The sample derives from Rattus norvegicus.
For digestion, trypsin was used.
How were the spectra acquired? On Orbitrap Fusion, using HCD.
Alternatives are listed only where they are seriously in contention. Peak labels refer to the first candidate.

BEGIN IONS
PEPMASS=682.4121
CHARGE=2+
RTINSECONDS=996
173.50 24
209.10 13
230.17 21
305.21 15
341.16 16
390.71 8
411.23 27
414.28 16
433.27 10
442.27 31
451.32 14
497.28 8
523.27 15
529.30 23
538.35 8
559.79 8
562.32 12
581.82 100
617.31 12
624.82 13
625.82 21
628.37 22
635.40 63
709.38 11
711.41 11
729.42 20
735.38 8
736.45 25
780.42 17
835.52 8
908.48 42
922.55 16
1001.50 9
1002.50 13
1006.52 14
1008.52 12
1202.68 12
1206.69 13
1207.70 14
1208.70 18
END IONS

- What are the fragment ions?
  451.32 → y1+ +K[TMTpro]
538.35 → y2+ +S
635.40 → y3+ +P
736.45 → y4+ +T
835.52 → y5+ +V
922.55 → y6+ +S
442.27 → b1+ +[TMTpro]-H
529.30 → b2+ +S
628.37 → b3+ +V
729.42 → b4+ +T
711.41 → b4-H2O+
414.28 → a1+
305.21 → whole tag

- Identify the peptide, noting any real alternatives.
  [TMTpro]-HSVTPSK[TMTpro] [99%]

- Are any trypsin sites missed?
  There are none.

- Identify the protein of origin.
  Calsyntenin-3 (Clstn3, Q8R553), residues 382 to 388.

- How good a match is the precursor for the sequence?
  Theory gives m/z 682.4131; the error is then -1.5 ppm.